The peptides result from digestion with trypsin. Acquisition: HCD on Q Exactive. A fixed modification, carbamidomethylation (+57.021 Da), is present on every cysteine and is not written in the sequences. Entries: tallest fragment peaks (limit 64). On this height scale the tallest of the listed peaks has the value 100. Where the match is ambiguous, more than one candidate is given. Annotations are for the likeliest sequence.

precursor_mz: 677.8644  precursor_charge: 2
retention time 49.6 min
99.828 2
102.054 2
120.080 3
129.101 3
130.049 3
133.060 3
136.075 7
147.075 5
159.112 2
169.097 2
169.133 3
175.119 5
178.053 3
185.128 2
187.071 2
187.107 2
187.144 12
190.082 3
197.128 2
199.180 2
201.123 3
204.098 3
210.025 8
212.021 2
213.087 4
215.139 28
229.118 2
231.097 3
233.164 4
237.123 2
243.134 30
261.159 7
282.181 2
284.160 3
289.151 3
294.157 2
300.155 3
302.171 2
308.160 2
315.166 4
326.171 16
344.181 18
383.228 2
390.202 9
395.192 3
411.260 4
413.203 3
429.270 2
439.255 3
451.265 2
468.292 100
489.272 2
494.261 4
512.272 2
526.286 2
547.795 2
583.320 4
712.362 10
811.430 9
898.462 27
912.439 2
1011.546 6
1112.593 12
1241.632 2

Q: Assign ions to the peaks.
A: 468.292 y4, 243.134 b2, 215.139 a2, 898.462 y8, 344.181 b3, 326.171 b3-H2O, 1112.593 y10, 712.362 y6, 811.430 y7, 1011.546 y9, 175.119 y1, 213.087 int(DP), 583.320 y5, 201.123 int(LS), 439.255 b4-H2O, 284.160 int(TLS-H2O), 231.097 int(ET), 169.133 int(PV-CO), 197.128 int(PV), 302.171 int(TLS), 451.265 y4-NH3, 187.107 int(SV), 547.795 y10-H2O++, 102.054 imm. E, 229.118 int(VE), 159.112 int(SV-CO), 169.097 int(SV-H2O), 1241.632 y11, 526.286 b5-H2O

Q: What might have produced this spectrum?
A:
#1 IETLSVEDPPVR: 99%

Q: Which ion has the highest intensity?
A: Identity of m/z 468.292: y4 - the last 4 residues (PPVR), charge 1+.

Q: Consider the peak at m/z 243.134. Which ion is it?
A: At m/z 243.134: b2, corresponding to the first 2 residues (IE), charge 1+.